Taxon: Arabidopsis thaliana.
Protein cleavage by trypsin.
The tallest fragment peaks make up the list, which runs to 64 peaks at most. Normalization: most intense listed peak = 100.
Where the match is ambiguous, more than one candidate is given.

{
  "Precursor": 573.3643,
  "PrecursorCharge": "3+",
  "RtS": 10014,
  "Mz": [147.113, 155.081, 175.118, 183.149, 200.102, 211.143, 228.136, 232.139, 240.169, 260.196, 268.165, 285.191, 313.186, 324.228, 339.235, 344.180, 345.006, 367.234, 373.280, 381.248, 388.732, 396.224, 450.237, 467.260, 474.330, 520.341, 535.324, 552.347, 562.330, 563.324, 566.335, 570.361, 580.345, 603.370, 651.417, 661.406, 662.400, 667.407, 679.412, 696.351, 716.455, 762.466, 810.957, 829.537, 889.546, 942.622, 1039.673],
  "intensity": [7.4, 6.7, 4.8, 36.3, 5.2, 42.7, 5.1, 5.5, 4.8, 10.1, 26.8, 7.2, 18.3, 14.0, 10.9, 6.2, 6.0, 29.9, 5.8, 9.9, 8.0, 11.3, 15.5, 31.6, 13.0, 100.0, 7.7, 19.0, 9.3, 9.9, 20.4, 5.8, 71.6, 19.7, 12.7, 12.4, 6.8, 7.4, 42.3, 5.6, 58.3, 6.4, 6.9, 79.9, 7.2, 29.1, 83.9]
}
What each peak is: 147.113 = y1, 260.196 = y2, 373.280 = y3, 474.330 = y4, 603.370 = y5, 716.455 = y6, 829.537 = y7, 942.622 = y8, 1039.673 = y9, 520.341 = y9++, 200.102 = b2, 313.186 = b3, 467.260 = b5, 580.345 = b6, 679.412 = b7, 889.546 = b9, 450.237 = b5-NH3, 562.330 = b6-H2O, 661.406 = b7-H2O, 285.191 = a3, 552.347 = a6, 651.417 = a7, 155.081 = internal PG, 183.149 = internal LP-CO, 211.143 = internal LP, 268.165 = internal LPG, 324.228 = internal PLL, 344.180 = internal LET, 367.234 = internal PGLV, 381.248 = internal LPGL
Peptide matches:
1. QALPGLVPLLLETLLK	99%
Calculated monoisotopic mass: 1717.0753 Da
Precursor error: -2.5 ppm
Backbone bonds with an ion: 13 of 15
Source protein: Importin subunit beta-1 (KPNB1, Q9FJD4)
Protein's organism: Arabidopsis thaliana